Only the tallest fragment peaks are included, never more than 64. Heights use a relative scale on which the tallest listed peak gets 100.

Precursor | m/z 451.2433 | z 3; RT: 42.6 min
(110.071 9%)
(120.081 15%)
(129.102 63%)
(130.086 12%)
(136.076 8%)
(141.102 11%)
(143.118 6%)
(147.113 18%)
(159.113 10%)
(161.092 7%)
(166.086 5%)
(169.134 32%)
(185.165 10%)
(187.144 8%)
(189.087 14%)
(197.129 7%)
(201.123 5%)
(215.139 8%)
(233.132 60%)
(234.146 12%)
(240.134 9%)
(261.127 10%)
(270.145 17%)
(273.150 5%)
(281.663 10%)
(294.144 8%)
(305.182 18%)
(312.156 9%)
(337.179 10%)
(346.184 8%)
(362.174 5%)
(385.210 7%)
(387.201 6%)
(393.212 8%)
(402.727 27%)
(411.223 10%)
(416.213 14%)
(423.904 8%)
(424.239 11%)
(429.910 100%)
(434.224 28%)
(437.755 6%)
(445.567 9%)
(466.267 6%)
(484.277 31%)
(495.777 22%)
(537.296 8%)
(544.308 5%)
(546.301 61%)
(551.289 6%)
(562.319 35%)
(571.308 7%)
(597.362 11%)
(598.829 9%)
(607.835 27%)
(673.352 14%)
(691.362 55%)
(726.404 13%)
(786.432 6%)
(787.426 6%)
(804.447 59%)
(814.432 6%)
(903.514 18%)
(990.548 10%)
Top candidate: M[+15.9949]ITSVLEKEASK
Confidence: 0.99
Modified residues: oxidation on M1
Mass error: +1.2 ppm
Explained intensity: 76%
Bond coverage: 10 of 11
Precursor neutral mass: 1350.708 Da
Order taken from the database: M1-I2
Peak assignments: 429.91 p-64^3, 129.10 y1-18, 546.30 y10^2, 233.13 a2, 804.45 y7, 691.36 y6, 562.32 y5, 484.28 b5-64, 434.22 y4, 402.73 y7^2, 495.78 y9^2, 147.11 y1, 305.18 y3, 903.51 y8, 189.09 int. TS, 416.21 y4-18, 673.35 y6-18, 726.40 b7-64, 234.15 y2, 130.09 y1-17, 597.36 b6-64, 990.55 y9, 261.13 b2, 337.18 y6-18^2, 281.66 y5^2, 445.57 p-17^3, 537.30 y10-18^2, 346.18 y6^2, 215.14 int. IT, 187.14 int. IT-28, 197.13 b2-64, 161.09 int. TS-28, 385.21 b4-64, 787.43 y7-17, 786.43 y7-18, 273.15 y5-17^2, 362.17 b3, 544.31 y5-18

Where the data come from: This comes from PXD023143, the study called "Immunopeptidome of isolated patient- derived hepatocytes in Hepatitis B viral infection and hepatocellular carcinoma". Derived from Homo sapiens. Protease treatment was omitted before the peptides were measured. Measured on Orbitrap Fusion Lumos (HCD).